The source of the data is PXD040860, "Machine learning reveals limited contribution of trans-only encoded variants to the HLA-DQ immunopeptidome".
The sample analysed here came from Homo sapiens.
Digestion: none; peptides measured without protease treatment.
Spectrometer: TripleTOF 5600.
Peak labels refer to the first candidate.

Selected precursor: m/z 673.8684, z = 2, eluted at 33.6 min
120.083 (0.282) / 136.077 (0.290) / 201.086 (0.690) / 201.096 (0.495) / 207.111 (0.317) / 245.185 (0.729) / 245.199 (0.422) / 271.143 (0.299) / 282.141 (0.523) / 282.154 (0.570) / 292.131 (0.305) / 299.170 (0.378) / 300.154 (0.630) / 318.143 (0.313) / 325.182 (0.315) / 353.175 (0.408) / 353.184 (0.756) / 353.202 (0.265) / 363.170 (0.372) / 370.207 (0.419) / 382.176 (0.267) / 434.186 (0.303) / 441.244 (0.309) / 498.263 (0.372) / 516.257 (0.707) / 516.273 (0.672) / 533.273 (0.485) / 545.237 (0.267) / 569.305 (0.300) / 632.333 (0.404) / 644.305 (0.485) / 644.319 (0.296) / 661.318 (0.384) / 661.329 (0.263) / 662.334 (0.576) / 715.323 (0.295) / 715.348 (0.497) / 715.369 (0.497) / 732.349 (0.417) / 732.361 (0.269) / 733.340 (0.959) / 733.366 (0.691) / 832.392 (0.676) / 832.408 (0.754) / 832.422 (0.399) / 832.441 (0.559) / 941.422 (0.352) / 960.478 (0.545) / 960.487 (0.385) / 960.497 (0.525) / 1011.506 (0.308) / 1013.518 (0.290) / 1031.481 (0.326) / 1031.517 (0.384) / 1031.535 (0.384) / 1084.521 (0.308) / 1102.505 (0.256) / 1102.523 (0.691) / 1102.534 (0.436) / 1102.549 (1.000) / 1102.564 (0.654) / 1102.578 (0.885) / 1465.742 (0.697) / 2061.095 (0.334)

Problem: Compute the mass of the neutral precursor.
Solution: 1345.722 Da, from (m/z − 1.00728) × 2.

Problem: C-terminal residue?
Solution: It is leucine or isoleucine (L/I).

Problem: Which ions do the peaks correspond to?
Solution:
ion	m/z
imm(Y)	136.077
b2	201.086
y2	245.185
b3-H2O	282.141
AVQ internal	299.170
b3	300.154
b4-H2O	353.184
AAVQ internal	370.207
b7-H2O	644.305
b8-H2O	715.348
b8	733.340
b9	832.422
b10	960.478
b11	1031.517
b12	1102.549

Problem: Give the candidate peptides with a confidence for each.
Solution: EAVAYGAAVQAAIL
Probability: 99%

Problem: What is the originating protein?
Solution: Heat shock-related 70 kDa protein 2 (HSPA2, P54652), residues 370 to 383; it is shared, with other genes numbering 3.

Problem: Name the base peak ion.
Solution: Peak m/z 1102.549 -> b12: the first 12 residues (EAVAYGAAVQAA), charge 1+.

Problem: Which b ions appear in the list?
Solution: b2, b3, b8, b9, b10, b11 and b12.

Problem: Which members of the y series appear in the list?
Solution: y2.